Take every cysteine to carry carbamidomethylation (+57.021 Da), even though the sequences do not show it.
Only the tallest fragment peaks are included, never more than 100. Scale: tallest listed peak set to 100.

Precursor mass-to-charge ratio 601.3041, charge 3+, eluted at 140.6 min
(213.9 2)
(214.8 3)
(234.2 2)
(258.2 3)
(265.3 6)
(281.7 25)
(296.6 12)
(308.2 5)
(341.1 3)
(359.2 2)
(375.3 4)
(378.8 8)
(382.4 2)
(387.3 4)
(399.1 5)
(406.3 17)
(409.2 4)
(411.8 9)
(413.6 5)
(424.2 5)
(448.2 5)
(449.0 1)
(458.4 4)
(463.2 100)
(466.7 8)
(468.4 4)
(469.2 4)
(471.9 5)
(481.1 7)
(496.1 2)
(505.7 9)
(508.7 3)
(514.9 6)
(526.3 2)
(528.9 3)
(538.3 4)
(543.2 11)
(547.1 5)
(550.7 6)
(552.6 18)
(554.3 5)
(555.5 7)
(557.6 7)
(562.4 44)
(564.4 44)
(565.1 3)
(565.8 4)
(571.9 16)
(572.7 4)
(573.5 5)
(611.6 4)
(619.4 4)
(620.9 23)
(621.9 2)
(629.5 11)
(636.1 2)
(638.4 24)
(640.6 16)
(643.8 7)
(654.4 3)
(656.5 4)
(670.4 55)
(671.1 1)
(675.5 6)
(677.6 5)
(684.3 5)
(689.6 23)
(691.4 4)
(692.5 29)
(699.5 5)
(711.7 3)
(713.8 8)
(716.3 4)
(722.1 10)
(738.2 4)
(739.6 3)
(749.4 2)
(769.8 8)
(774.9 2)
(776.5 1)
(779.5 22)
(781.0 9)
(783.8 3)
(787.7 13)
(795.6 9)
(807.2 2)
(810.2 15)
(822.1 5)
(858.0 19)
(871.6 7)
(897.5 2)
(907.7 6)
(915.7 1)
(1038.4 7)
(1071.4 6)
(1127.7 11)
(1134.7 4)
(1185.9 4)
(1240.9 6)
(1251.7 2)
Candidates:
#1 SPQDWEATLVLVGCAR	good
Modified residues: only the fixed ones
Monoisotopic mass: 1800.8829 Da
Matched intensity: 39%
Bond coverage: 5 of 15
Observed mass: 1800.890 Da
Peak annotations:
mz,ion
406.3,y3+ +CAR
463.2,y4+ +G
562.4,y5+ +V
281.7,y5++
675.5,y6+ +L
858.0,y15++
1127.7,b10+
564.4,b10++
1240.9,b11+ +L
620.9,b11++
670.4,b12++ +V

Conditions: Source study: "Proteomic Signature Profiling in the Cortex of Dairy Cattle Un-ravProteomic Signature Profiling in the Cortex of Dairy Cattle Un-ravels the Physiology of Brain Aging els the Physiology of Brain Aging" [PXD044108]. The sample is from Bos taurus. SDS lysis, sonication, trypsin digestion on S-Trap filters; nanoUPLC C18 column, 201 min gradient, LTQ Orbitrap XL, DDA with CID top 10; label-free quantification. The sample: material: brain cortex; health: healthy; treatment: aged (16-24 years). Protease: trypsin. Ion dissociation was performed by CID. Low-resolution MS/MS; allow 0.5 m/z on fragment masses.